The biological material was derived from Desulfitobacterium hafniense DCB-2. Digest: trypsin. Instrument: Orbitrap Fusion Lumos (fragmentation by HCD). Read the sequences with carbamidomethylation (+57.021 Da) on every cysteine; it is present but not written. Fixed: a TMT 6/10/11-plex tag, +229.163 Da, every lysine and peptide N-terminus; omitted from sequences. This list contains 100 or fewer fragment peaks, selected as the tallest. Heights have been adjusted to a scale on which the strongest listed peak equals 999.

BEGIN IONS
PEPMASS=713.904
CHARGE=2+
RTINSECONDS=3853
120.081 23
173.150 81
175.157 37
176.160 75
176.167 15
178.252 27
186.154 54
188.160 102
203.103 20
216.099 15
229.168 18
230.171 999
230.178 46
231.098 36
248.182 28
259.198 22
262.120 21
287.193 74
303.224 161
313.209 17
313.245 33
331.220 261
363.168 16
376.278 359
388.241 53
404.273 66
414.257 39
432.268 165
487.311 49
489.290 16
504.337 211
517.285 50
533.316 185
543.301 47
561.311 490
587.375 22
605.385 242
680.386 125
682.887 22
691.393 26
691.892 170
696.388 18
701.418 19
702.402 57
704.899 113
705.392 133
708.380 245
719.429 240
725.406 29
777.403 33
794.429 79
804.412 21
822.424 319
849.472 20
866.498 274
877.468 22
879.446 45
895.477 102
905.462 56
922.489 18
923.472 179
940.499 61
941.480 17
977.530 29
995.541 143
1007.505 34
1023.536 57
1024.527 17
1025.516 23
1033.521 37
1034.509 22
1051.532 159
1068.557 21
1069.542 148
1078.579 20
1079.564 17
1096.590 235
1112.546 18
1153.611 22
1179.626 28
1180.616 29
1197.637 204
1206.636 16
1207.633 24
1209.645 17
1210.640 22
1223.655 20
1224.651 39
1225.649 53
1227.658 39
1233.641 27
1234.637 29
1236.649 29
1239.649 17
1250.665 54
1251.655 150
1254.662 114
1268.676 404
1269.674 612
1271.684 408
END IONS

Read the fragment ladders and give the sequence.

Precursor m/z 713.904, charge 2+, neutral mass 1425.793 Da.

Reading from the C-terminal end, the y series starts at water plus a proton (19.018):
y1 376.278: +357.260 = K(+229.16)
y2 504.337: +128.059 = Q
y3 605.385: +101.048 = T
y4 719.429: +114.044 = N
y5 866.498: +147.069 = F
y6 995.541: +129.043 = E
y7 1096.590: +101.049 = T
Subtract the last y ion from the whole peptide (MH+): 330.21 = T with the terminal +229.16

The b ladder begins at 1.007 (a proton) and is read from the N-terminus:
b1 331.220: +330.213 = T with the terminal +229.16
b2 432.268: +101.048 = T
b3 561.311: +129.043 = E
b4 708.380: +147.069 = F
b5 822.424: +114.044 = N
b6 923.472: +101.048 = T
b7 1051.532: +128.060 = Q
Subtracting water and the last b ion from MH+: 357.26 = K(+229.16)

The matched peptide is TTEFNTQK, calculated mass 1425.787 Da.

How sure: very strong
Identified fragments: 120.081 -> Imm-F, 203.103 -> int(TE-CO), 216.099 -> int(NT), 230.171 -> whole tag, 231.098 -> int(TE), 262.120 -> int(FN), 303.224 -> a1, 331.220 -> b1, 363.168 -> int(FNT), 376.278 -> y1, 404.273 -> a2, 414.257 -> b2-H2O, 432.268 -> b2, 487.311 -> y2-NH3, 504.337 -> y2, 533.316 -> a3, 543.301 -> b3-H2O, 561.311 -> b3, 587.375 -> y3-H2O, 605.385 -> y3, 680.386 -> a4, 701.418 -> y4-H2O, 702.402 -> y4-NH3, 704.899 -> parent-H2O 2+, 705.392 -> parent-NH3 2+, 708.380 -> b4, 719.429 -> y4, 794.429 -> a5, 804.412 -> b5-H2O, 822.424 -> b5, 849.472 -> y5-NH3, 866.498 -> y5, 895.477 -> a6, 905.462 -> b6-H2O, 923.472 -> b6, 977.530 -> y6-H2O, 995.541 -> y6, 1023.536 -> a7, 1033.521 -> b7-H2O, 1034.509 -> b7-NH3, 1051.532 -> b7, 1078.579 -> y7-H2O, 1079.564 -> y7-NH3, 1096.590 -> y7